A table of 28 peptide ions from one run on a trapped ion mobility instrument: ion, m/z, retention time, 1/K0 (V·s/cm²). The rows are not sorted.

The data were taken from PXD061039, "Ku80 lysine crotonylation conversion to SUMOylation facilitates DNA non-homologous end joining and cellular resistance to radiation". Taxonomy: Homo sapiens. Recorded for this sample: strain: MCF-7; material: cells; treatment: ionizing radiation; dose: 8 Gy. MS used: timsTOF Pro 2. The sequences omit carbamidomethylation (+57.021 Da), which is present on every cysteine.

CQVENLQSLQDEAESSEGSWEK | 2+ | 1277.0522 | 49.3 min | 1.276
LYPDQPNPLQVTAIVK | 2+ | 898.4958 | 58.9 min | 1.150
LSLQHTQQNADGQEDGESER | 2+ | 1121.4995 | 7.5 min | 1.174
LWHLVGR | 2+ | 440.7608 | 21.3 min | 0.815
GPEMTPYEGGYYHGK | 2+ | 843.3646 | 16.6 min | 1.074
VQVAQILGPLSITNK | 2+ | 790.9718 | 63.6 min | 1.055
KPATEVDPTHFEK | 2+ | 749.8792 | 9.6 min | 0.992
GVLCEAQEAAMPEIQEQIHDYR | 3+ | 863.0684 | 53.5 min | 1.106
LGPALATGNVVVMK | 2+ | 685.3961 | 43.4 min | 0.994
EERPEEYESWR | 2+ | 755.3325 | 14.3 min | 0.992
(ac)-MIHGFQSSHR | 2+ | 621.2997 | 13.8 min | 0.958
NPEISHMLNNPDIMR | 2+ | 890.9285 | 38.5 min | 1.148
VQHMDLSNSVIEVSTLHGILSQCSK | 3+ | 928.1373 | 60.6 min | 1.156
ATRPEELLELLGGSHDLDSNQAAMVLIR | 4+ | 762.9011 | 77.5 min | 1.038
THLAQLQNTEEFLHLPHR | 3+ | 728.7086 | 38.1 min | 0.945
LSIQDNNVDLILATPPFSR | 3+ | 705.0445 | 77.0 min | 0.980
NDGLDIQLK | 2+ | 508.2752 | 30.5 min | 0.864
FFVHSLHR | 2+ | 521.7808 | 9.5 min | 0.898
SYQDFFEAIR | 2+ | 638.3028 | 56.6 min | 0.935
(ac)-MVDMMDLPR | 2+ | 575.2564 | 72.5 min | 0.912
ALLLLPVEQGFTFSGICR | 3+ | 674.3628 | 82.7 min | 0.963
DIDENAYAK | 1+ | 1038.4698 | 9.3 min | 1.135
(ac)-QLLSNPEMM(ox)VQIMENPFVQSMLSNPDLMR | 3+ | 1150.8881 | 81.9 min | 1.127
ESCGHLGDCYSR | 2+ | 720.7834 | 6.0 min | 0.984
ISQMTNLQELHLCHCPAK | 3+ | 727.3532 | 26.8 min | 0.943
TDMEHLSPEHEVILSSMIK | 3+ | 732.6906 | 47.1 min | 0.924
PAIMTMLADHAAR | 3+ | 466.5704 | 35.5 min | 0.816
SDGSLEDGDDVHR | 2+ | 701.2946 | 6.2 min | 0.967